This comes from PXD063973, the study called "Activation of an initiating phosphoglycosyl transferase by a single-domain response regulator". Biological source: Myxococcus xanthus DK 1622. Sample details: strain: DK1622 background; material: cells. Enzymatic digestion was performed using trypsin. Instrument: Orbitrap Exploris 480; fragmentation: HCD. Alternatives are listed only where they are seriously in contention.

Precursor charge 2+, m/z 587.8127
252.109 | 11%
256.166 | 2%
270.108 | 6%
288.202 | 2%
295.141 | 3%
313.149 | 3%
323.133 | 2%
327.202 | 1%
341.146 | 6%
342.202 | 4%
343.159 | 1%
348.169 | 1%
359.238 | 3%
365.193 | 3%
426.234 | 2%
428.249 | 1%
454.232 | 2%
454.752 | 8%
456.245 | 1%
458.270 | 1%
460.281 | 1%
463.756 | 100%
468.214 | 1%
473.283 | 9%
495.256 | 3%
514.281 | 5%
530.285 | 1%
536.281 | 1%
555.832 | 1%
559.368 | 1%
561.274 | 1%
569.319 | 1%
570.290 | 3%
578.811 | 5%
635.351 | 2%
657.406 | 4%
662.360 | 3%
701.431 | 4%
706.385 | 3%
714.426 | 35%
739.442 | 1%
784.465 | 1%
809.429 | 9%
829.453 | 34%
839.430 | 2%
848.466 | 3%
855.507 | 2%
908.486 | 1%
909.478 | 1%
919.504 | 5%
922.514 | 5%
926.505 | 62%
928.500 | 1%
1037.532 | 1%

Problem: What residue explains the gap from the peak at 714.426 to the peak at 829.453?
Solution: The spacing of 115.027 matches aspartate (D), whose residue mass is 115.027.

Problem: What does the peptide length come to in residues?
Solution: It contains 11 residues.

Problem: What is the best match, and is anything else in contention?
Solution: FTPDGALNAIR, probability 99%

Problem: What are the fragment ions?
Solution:
| m/z | ion |
|---|---|
| 270.108 | int(PDG) |
| 288.202 | y2 |
| 341.146 | int(PDGA) |
| 359.238 | y3 |
| 454.232 | int(PDGAL) |
| 454.752 | y9-H2O++ |
| 463.756 | y9++ |
| 473.283 | y4 |
| 514.281 | y10++ |
| 578.811 | parent-H2O++ |
| 657.406 | y6 |
| 714.426 | y7 |
| 829.453 | y8 |
| 909.478 | y9-NH3 |
| 926.505 | y9 |

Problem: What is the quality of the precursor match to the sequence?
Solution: The calculated m/z comes out at 587.8144, for an error of -2.9 ppm.